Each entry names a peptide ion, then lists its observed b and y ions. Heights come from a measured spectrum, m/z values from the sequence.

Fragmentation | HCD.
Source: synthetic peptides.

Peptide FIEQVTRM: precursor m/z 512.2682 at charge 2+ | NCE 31
150.058, int 140 y1
261.160, int 230 b2
382.192, int 10 y6 2+
390.202, int 40 b3
407.207, int 190 y3
438.734, int 20 y7 2+
506.276, int 190 y4
518.261, int 20 b4
634.334, int 300 y5
763.377, int 1000 y6
876.461, int 80 y7

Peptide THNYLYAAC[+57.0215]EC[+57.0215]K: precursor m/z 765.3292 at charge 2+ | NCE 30
147.113, int 40 y1
239.114, int 1000 b2
307.143, int 250 y2
353.157, int 340 b3
436.186, int 70 y3
516.220, int 210 b4
596.217, int 250 y4
629.304, int 150 b5
667.254, int 250 y5
714.805, int 230 y11 2+
738.291, int 310 y6
792.367, int 70 b6
863.405, int 50 b7
901.354, int 480 y7
934.442, int 70 b8
1014.438, int 270 y8
1177.502, int 310 y9
1223.515, int 20 b10
1291.545, int 600 y10

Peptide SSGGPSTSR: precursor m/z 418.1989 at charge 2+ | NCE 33
175.071, int 200 b2
175.119, int 270 y1
232.093, int 20 b3
262.151, int 80 y2
274.145, int 490 y5 2+
289.114, int 30 b4
363.199, int 130 y3
450.231, int 310 y4
547.283, int 450 y5
604.305, int 310 y6
661.326, int 1000 y7
748.358, int 130 y8

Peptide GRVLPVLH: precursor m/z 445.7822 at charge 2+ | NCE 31
156.077, int 1000 y1
214.130, int 20 b2
262.171, int 110 b5 2+
269.161, int 160 y2
313.198, int 20 b3
426.282, int 110 b4
465.282, int 40 y4
523.335, int 30 b5
622.404, int 350 b6
677.434, int 10 y6
735.488, int 390 b7

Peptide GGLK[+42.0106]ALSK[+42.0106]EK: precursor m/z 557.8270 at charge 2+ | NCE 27
147.113, int 60 y1
228.134, int 110 b3
276.155, int 60 y2
398.240, int 250 b4
444.263, int 400 y7 2+
446.261, int 100 y3
469.277, int 180 b5
500.806, int 240 y8 2+
529.316, int 30 y9 2+
533.293, int 410 y4
582.361, int 100 b6
646.377, int 460 y5
669.393, int 20 b7
717.414, int 1000 y6
839.499, int 10 b8
887.520, int 270 y7
968.541, int 20 b9

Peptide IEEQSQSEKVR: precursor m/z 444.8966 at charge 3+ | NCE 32
175.119, int 460 y1
243.134, int 440 b2
274.187, int 230 y2
309.682, int 60 y5 2+
372.177, int 30 b3
373.711, int 60 y6 2+
402.282, int 350 y3
417.227, int 410 y7 2+
481.257, int 420 y8 2+
531.325, int 220 y4
545.778, int 760 y9 2+
610.299, int 820 y10 2+
618.357, int 790 y5
746.416, int 350 y6
833.448, int 1000 y7
961.506, int 170 y8

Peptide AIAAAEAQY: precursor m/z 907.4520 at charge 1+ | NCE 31
182.081, int 40 y1
185.128, int 360 b2
256.166, int 1000 b3
310.140, int 240 y2
327.203, int 830 b4
381.177, int 90 y3
398.240, int 500 b5
510.219, int 40 y4
527.282, int 590 b6
581.257, int 20 y5
598.320, int 230 b7
726.378, int 30 b8